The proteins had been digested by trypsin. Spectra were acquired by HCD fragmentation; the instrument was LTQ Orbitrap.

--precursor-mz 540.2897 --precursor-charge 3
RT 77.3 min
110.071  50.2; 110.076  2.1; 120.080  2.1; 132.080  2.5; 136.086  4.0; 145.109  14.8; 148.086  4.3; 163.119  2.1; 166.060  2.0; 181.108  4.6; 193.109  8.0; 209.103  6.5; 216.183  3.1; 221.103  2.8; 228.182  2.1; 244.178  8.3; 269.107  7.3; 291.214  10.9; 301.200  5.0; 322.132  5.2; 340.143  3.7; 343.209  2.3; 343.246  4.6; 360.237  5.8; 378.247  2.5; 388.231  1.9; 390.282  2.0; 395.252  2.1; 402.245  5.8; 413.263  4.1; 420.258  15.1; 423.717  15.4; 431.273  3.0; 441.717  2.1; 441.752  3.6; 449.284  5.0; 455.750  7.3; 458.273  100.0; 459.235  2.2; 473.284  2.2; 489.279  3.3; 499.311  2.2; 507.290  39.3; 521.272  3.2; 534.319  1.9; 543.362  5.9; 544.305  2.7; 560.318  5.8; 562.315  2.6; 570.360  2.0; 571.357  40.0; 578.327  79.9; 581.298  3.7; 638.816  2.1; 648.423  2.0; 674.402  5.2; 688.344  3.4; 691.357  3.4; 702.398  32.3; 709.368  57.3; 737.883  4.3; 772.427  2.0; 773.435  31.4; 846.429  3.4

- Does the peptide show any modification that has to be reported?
  Yes, specifically an iTRAQ 4-plex tag on the N-terminus and an iTRAQ 4-plex tag on K11.

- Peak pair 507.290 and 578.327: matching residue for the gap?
  Delta = 71.037; match: alanine (A) (residue mass 71.037).

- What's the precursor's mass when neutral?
  The m/z less the proton mass (1.00728), all multiplied by 3, is 1617.847 Da.

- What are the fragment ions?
  420.258 y2 +K(itraq4)E, 507.290 y3 +S, 578.327 y4 +A, 709.368 y5 +M, 846.429 y6 +H, 423.717 y6++, 459.235 y7++ +A, 581.298 y9++ +LM, 638.816 y10++ +D, 688.344 y11++ +V, 244.178 b1 +(itraq4)-V, 343.246 b2 +V, 458.273 b3 +D, 571.357 b4 +L, 702.398 b5 +M, 773.435 b6 +A, 455.750 b7++ +H, 521.272 b8++ +M, 402.245 y2-H2O, 489.279 y3-H2O, 560.318 y4-H2O, 691.357 y5-H2O, 216.183 a1, 543.362 a4, 674.402 a5, 181.108 int(AH-CO), 209.103 int(AH), 269.107 int(HM), 340.143 int(MAH), 360.237 int(SK(itraq4)), 413.263 int(ASK(itraq4)-H2O), 431.273 int(ASK(itraq4)), 562.315 int(MASK(itraq4)), 110.071 H immonium, 145.109 cleaved tag

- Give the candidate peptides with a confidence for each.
  (itraq4)-VVDLMAHMASK(itraq4)E [0.99]

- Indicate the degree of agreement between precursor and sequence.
  Theoretical m/z 540.2893; mass error +0.6 ppm.

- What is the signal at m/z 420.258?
  m/z 420.258 is assigned as y2, that is, the last 2 residues (KE), charge 1+.

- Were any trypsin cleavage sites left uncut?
  Total missed: 1 (after K11).

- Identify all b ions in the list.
  b1, b2, b3, b4, b5, b6, b7 and b8.